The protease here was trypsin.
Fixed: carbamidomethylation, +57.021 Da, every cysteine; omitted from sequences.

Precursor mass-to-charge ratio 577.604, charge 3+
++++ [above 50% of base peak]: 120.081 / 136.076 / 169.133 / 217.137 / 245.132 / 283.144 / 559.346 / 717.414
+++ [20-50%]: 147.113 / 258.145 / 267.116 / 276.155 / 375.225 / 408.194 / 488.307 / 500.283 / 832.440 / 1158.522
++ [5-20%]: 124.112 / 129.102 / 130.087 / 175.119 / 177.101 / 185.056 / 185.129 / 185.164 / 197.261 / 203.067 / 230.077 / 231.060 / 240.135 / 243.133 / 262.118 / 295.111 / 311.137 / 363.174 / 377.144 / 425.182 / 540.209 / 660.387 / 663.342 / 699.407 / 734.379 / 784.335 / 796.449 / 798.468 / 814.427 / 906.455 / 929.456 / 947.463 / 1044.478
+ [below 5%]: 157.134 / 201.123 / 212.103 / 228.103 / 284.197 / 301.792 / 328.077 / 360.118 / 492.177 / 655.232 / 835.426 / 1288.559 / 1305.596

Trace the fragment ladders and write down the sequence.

The precursor, m/z 577.604 with charge state 3+, has neutral mass 1729.790 Da.

The y ladder begins at 19.018 (water plus a proton) and is read from the C-terminus:
y1 147.113: +128.095 = K
y2 276.155: +129.042 = E
y3 375.225: +99.070 = V
y4 488.307: +113.082 = L/I
y5 559.346: +71.039 = A
y6 660.387: +101.041 = T
y7 717.414: +57.027 = G
y8 832.440: +115.026 = D
y9 947.463: +115.023 = D
Last y -> MH+ (whole peptide): 783.33 = a gap, not read here

The b ladder begins at 1.007 (a proton) and is read from the N-terminus:
b2 245.132: +244.125 = possibly F + P, or L/I + M
b3 408.194: +163.062 = Y
b? 784.335: +376.141 = a gap, not read here

Reading, N- to C-terminus: [244.125]Y[376.141]DDGTALVEK (unresolved stretches are given as masses). I and L are not distinguished.

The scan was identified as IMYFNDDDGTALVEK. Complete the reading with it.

The gap of 244.125 is IM, calculated 244.125.
The gap of 376.141 is FND, calculated 376.138.
The peptide's calculated mass is 1729.787 Da.

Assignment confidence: 99%
Assignments: Imm-F (120.081); y1-H2O+ (129.102); y1-NH3+ (130.087); Imm-Y (136.076); y1+ (147.113); int AL-CO (157.134); int AL (185.129); int DD-CO (203.067); a2+ (217.137); int ND (230.077); int DD (231.060); b2+ (245.132); y2-H2O+ (258.145); int FN (262.118); int MY-CO (267.116); y2+ (276.155); int YF-CO (283.144); int ALV (284.197); int MY (295.111); int YF (311.137); y3+ (375.225); int FND (377.144); b3+ (408.194); int YFN (425.182); y4+ (488.307); int YFND (540.209); y5+ (559.346); y6+ (660.387); y7-H2O+ (699.407); y7+ (717.414); b6+ (784.335); y8-H2O+ (814.427); y8+ (832.440); y9-H2O+ (929.456); y9+ (947.463); y10-H2O+ (1044.478); y11-H2O+ (1158.522); y12-H2O+ (1305.596)